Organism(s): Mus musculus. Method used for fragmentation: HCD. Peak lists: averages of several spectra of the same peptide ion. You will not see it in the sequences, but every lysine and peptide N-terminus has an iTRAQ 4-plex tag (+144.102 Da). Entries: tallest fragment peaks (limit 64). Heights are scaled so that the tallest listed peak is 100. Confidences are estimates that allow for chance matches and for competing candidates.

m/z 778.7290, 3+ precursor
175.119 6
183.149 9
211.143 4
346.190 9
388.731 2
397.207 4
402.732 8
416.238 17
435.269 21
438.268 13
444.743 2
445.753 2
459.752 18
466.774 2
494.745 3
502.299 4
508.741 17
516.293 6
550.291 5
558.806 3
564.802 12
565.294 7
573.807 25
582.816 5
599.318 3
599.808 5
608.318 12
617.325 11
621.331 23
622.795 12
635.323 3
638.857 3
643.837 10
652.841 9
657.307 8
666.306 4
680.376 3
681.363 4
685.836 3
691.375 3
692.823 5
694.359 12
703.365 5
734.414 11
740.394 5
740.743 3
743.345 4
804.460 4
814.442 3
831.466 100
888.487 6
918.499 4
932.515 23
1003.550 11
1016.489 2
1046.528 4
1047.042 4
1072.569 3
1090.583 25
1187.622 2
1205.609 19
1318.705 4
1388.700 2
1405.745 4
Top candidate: HRPSS[Phospho]LNLDSATPIADLFR
Posterior probability: 0.60
Lower-ranked matches: HRPS[Phospho]SLNLDSATPIADLFR [0.40]
From protein: Rho GTPase-activating protein 31 (Arhgap31, A6X8Z5)
Assigned peaks (top candidate):
  175.119 y1
  183.149 internal PI-CO
  211.143 internal PI
  346.190 b5-H3PO4++
  397.207 internal PIAD
  402.732 b6-H3PO4++
  416.238 y7++
  435.269 y3
  438.268 b2
  459.752 b7-H3PO4++
  508.741 b7++
  516.293 b8-H3PO4++
  550.291 y4
  573.807 b9-H3PO4++
  617.325 b10-H3PO4++
  621.331 y5
  622.795 b9++
  652.841 b11-H3PO4++
  657.307 b10-H2O++
  666.306 b10++
  691.375 b5-H3PO4
  692.823 b11-H2O++
  703.365 b12-H3PO4++
  734.414 y6
  743.345 b12-H2O++
  804.460 b6-H3PO4
  814.442 y7-NH3
  831.466 y7
  918.499 b7-H3PO4
  932.515 y8
  1003.550 y9
  1072.569 y10-H2O
  1090.583 y10
  1205.609 y11
  1318.705 y12